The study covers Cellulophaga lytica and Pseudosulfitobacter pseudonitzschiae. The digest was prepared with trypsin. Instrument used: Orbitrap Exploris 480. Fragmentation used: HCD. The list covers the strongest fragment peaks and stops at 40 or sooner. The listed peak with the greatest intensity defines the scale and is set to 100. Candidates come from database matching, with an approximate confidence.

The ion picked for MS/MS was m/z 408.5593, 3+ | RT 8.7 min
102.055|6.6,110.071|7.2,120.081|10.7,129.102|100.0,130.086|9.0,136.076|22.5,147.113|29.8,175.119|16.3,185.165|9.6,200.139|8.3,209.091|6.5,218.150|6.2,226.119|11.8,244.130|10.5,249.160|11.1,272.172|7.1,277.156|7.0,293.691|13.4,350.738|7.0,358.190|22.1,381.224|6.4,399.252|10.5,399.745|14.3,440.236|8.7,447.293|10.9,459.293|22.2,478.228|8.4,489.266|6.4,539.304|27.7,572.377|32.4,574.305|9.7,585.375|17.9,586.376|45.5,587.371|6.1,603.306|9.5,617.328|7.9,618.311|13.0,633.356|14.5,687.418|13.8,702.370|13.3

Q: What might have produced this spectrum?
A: AKYDIGETAKK
Conf.: very strong

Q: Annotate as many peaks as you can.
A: 129.102 (y1-H2O), 147.113 (y1), 136.076 (immonium Y), 633.356 (y6), 447.293 (y4), 130.086 (y1-NH3), 478.228 (b4), 200.139 (b2), 102.055 (immonium E)